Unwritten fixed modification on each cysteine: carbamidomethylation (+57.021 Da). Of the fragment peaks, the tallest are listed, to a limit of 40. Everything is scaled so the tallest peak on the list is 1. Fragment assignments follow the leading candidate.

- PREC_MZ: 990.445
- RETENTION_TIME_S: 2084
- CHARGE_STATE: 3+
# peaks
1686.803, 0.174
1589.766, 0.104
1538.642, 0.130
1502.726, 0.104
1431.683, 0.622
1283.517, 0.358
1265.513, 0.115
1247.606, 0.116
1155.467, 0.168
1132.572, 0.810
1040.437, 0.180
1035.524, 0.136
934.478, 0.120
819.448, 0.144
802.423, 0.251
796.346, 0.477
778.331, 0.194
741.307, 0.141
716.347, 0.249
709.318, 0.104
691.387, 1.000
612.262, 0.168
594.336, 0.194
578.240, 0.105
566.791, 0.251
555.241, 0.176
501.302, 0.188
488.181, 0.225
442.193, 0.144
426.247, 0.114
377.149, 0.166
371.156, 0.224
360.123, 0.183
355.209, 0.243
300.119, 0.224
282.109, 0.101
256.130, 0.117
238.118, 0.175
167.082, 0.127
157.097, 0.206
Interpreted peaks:
m/z 355.21: y3 +HAK
m/z 426.25: y4 +A
m/z 594.34: y6 +PA
m/z 691.39: y7 +P
m/z 819.45: y8 +Q
m/z 934.48: y9 +D
m/z 1035.52: y10 +T
m/z 1132.57: y11 +P
m/z 566.79: y11++
m/z 1247.61: y12 +D
m/z 1431.68: y14 +PS
m/z 716.35: y14++
m/z 1502.73: y15 +A
m/z 1589.77: y16 +S
m/z 1686.80: y17 +P
m/z 371.16: b4
m/z 612.26: b7 +GPS
m/z 709.32: b8 +P
m/z 796.35: b9 +S
m/z 1040.44: b11 +PM[Oxidation]
m/z 1155.47: b12 +D
m/z 1283.52: b13 +Q
m/z 1538.64: b16 +PSA
m/z 802.42: y8-NH3
m/z 167.08: b2-H2O
m/z 778.33: b9-H2O
m/z 1265.51: b13-H2O
m/z 157.10: a2
m/z 238.12: int(PSA-H2O)
m/z 256.13: int(PSA)
m/z 282.11: int(PSD-H2O)
m/z 300.12: int(PSD)
m/z 360.12: int(PM[Oxidation]D)
m/z 442.19: int(PTDQ)
m/z 488.18: int(PM[Oxidation]DQ)
m/z 555.24: int(PSAPSD)
Potential peptides:
1. SPGEGPSPSPM[Oxidation]DQPSAPSDPTDQPPAAHAK (confidence 70%)
2. PSGEGPSPSPM[Oxidation]DQPSAPSDPTDQPPAAHAK (confidence 30%)
Neutral mass: 2968.313 Da

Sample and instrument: Taxonomy: Homo sapiens. The sample: clinical group: histologically normal; time: adult; material: testis; extract: SDS-PAGE gel protein fractionation; method: gel fractionation, LTQ Orbitrap Elite; fraction: 07. The digestion used trypsin. Ions fragmented via HCD.